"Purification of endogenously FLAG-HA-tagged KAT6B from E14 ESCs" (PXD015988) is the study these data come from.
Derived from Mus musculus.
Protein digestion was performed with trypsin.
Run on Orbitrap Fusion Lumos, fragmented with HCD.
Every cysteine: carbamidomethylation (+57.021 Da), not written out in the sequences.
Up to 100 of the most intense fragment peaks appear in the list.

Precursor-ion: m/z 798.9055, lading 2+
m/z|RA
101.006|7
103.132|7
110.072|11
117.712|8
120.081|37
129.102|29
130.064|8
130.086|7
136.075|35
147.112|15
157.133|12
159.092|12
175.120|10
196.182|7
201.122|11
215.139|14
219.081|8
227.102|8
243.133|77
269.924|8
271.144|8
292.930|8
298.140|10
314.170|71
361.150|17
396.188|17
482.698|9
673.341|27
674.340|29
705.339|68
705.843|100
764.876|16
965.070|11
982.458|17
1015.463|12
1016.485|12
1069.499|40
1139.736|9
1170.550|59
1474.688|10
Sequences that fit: {"IEAITSSGQMGSFIR": "90%"}
Modifications: none
Calculated monoisotopic mass: 1595.7977 Da
Precursor error: -0.8 ppm
Matched intensity: 37%
Backbone bonds with an ion: 6 of 14
From protein: mRNA export factor GLE1 (Gle1, Q8R322)
Species: Mus musculus
Measured neutral mass: 1595.796 Da
Fragment matches:
* 175.120 = y1+
* 982.458 = y9+
* 1069.499 = y10+
* 1170.550 = y11+
* 243.133 = b2+
* 314.170 = b3+
* 215.139 = a2+
* 120.081 = Imm-F